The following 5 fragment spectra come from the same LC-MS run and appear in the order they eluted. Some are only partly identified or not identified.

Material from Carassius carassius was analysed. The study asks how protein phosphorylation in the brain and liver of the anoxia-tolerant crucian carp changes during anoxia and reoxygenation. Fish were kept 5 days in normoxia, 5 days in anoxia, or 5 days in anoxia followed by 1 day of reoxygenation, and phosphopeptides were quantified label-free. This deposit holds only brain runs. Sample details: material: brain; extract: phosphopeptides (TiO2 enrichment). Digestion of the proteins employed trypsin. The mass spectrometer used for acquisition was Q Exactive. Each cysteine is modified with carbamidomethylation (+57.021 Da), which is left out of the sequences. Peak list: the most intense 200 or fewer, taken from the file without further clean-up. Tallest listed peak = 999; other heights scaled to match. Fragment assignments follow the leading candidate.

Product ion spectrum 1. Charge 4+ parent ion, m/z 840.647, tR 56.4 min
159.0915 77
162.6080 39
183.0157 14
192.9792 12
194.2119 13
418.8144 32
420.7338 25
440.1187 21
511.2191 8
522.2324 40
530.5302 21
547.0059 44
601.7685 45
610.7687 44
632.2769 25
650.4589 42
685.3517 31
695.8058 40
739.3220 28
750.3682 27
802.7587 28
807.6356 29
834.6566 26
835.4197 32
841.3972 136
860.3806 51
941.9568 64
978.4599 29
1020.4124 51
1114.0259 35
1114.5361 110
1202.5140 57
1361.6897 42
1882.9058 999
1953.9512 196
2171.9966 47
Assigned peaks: y13 (1361.6897); y18 (1882.9058); y18 2+ (941.9568); y19 (1953.9512); y21 2+ (1114.0259); b5 (632.2769); b7 (860.3806); b8 (1020.4124); b10 2+ (610.7687); b12 2+ (739.3220); b10-H2O (1202.5140); b10-H2O 2+ (601.7685); Imm-W (159.0915)
Best hit: EHEHVVECISWAPESAHPTISEATGSENKK
Chance of being right: 0.90
Not ruled out: n/a
Modified residues: only the fixed ones; Stretches of unproven order: E1-V5, V6-E7, P13-H17, P18-K30

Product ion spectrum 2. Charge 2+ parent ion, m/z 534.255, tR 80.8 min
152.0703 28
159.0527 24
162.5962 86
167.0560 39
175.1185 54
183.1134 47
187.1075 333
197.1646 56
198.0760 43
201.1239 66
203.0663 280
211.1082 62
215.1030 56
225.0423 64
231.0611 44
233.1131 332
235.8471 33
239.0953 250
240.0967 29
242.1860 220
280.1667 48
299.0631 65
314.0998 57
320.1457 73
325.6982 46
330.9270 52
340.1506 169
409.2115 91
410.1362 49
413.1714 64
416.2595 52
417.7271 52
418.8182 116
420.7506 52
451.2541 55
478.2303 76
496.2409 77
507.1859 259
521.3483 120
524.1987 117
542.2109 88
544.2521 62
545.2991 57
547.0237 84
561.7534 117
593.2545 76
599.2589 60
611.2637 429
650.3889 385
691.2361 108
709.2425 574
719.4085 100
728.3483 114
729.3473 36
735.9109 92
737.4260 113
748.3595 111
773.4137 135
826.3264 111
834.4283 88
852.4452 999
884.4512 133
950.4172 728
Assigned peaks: y2 (233.1131); y3 (320.1457); y7 (826.3264); b2 (242.1860); b6 (748.3595); b8 (950.4172); y2-H2O (215.1030); y5-H2O (544.2521); y7-H3PO4 (728.3483); b5-H3PO4 (521.3483); b6-H3PO4 (650.3889); b6-H3PO4 2+ (325.6982); b7-H3PO4 (737.4260); b8-H3PO4 (852.4452); internal SD (203.0663); internal PS[Phospho]LE (507.1859); internal PS[Phospho]LESD (709.2425); y7-H3PO4 isotope (729.3473)
Best hit: KIPS[Phospho]LESDV
Chance of being right: 0.98
Not ruled out: n/a
Modified residues: phosphorylation on S4; Stretches of unproven order: K1-I2, P3-E6

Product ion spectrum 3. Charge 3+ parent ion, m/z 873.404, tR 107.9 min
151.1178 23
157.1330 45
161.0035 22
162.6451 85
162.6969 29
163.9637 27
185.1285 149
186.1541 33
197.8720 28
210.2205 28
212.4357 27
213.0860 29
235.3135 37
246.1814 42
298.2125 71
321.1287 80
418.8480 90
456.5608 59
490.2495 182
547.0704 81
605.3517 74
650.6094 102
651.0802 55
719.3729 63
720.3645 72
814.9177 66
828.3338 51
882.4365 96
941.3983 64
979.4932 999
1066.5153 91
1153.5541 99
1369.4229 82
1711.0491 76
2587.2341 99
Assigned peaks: y2 (246.1814); y6 (719.3729); y7 (882.4365); y8 (979.4932); y8 2+ (490.2495); y9 (1066.5153); y10 (1153.5541); b2 (185.1285); b3 (298.2125); a2 (157.1330)
Best hit: ALLLKQDS[Phospho]EEEESSPYDNIMVK
Chance of being right: 0.85
Not ruled out: n/a
Modified residues: phosphorylation on S8; From protein: Docking protein 2-like (LOC113093413, A0A6P6P1T9); Stretches of unproven order: A1-L2, L4-E12, D17-M20, V21-K22

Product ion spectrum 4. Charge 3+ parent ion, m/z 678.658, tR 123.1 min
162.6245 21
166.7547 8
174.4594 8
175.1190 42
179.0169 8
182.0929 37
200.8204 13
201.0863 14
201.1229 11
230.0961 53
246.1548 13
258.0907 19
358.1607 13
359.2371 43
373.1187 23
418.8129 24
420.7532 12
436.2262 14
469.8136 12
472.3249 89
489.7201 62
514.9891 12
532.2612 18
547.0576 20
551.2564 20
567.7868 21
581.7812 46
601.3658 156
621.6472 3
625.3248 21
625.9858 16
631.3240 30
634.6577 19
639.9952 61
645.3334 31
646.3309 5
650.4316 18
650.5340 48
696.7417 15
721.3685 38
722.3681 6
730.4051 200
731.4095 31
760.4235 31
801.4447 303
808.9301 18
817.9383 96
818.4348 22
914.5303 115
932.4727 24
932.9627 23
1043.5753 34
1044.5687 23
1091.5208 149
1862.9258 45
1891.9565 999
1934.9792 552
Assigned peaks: y1 (175.1190); y2 (246.1548); y3 (359.2371); y4 (472.3249); y5 (601.3658); y6 (730.4051); y7 (801.4447); y8 (914.5303); y9 (1043.5753); y13 2+ (760.4235); y14 2+ (817.9383); y14-H2O 2+ (808.9301); y6 isotope (731.4095); y14 2+ isotope (818.4348)
Best hit: T[Phospho]SMDGKYKEIAEELLAR
Chance of being right: 0.55
Not ruled out: TS[Phospho]MDGKYKEIAEELLAR (prob. 0.45)
Positional isomers that this scan does not fully resolve.

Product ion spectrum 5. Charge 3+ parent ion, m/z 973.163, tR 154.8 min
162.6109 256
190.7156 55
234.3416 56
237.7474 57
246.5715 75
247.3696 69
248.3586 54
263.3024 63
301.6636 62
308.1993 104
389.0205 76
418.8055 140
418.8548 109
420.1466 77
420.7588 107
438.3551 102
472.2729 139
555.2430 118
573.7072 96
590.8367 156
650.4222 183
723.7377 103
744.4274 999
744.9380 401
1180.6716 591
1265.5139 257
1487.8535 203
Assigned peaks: y4 (472.2729); y12 (1180.6716); y12 2+ (590.8367); y15 (1487.8535); y15 2+ (744.4274)
Best hit: TPS[Phospho]PSFELGLSSFPPLPGAAGNLKPEVK
Chance of being right: 0.20
Not ruled out: T[Phospho]PSPSFELGLSSFPPLPGAAGNLKPEVK (prob. 0.20); TPSPS[Phospho]FELGLSSFPPLPGAAGNLKPEVK (prob. 0.05); TPSPSFELGLS[Phospho]SFPPLPGAAGNLKPEVK (prob. 0.05)
Positional isomers that this scan does not fully resolve.